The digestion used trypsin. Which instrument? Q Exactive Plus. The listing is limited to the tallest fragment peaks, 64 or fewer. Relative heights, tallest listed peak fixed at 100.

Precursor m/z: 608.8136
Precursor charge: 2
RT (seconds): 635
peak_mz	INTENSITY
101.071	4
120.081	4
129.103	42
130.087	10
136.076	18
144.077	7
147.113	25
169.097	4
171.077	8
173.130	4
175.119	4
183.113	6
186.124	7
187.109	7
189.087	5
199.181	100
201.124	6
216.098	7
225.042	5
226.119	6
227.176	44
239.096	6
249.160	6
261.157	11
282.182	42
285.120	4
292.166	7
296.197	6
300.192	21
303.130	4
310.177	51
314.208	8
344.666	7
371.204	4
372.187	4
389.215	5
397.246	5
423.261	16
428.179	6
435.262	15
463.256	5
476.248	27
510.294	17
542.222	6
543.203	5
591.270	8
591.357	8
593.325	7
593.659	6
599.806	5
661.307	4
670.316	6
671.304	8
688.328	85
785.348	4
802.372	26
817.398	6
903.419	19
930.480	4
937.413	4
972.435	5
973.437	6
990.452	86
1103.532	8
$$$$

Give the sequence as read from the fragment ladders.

Since the precursor at m/z 608.8136 has charge 2+, its neutral mass is 1215.613 Da.

We read the y series from the C-terminus, starting from water plus a proton (19.018):
y1 147.113: +128.095 = K
y2 261.157: +114.044 = N
y3 389.215: +128.058 = Q
y4 476.248: +87.033 = S
y5 591.270: +115.022 = D
y6 688.328: +97.058 = P
y7 802.372: +114.044 = N
y8 903.419: +101.047 = T
y9 990.452: +87.033 = S
y10 1103.532: +113.080 = L/I
Intact peptide (MH+) less the final y ion: 113.09 = L/I

For the b series, read from the N-terminus and start from a proton (1.007):
b2 227.176: +226.169 = tentatively L/I + L/I
b3 314.208: +87.032 = S

Matched peptide: LLSTNPDSQNK. Calculated mass: 1215.610 Da. The ladders do not distinguish L from I.

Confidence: confident, 99%
Fragment ions: imm Q 101.071, y1-H2O+ 129.103, y1-NH3+ 130.087, y1+ 147.113, ST-H2O internal 171.077, LS-CO internal 173.130, LS-H2O internal 183.113, ST internal 189.087, a2+ 199.181, LS internal 201.124, TN internal 216.098, b2+ 227.176, y2+ 261.157, STN-H2O internal 285.120, b3-H2O+ 296.197, STN internal 303.130, b3+ 314.208, y6++ 344.666, y3-H2O+ 371.204, y3-NH3+ 372.187, y3+ 389.215, b4-H2O+ 397.246, TNPD internal 428.179, y4+ 476.248, PDSQN internal 542.222, y5+ 591.270, precursor-H2O++ 599.806, y6-H2O+ 670.316, y6-NH3+ 671.304, y6+ 688.328, y7-NH3+ 785.348, y7+ 802.372, y8+ 903.419, y9-H2O+ 972.435, y9-H2O+ iso1 973.437, y9+ 990.452, y10+ 1103.532